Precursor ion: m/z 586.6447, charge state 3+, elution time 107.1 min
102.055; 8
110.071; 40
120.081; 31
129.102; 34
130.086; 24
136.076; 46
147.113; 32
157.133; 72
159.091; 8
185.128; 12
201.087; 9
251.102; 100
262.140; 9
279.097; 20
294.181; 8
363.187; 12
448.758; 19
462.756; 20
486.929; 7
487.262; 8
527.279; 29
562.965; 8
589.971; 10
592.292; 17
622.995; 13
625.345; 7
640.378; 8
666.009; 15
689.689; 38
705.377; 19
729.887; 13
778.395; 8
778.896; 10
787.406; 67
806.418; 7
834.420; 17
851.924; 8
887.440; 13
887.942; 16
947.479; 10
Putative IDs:
- AIDARIFHELTQTDK (confidence 99%)
Modified residues: none
Monoisotopic mass: 1756.9108 Da
Precursor error: +0.8 ppm
From protein: C-1-tetrahydrofolate synthase, cytoplasmic (MTHFD1, P11586)
Taxon: Homo sapiens
Residues the ladder does not order: A4-I6, F7-H8, T11-Q12
Assignments: 102.055 imm. E, 110.071 imm. H, 120.081 imm. F, 129.102 y1-H2O, 130.086 y1-NH3, 147.113 y1, 157.133 a2, 185.128 b2, 262.140 y2, 363.187 y3, 462.756 b8 2+, 486.929 y12 3+, 487.262 y12 3+ 13C, 527.279 b9 2+, 562.965 y14 3+, 592.292 y5, 640.378 b6, 705.377 y6, 729.887 y12 2+, 778.395 y13-H2O 2+, 778.896 y13-NH3 2+, 787.406 y13 2+, 834.420 y7

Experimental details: organism=Homo sapiens. Sample details: method: Q Exactive, LC-MS/MS. Fragmentation technique: HCD.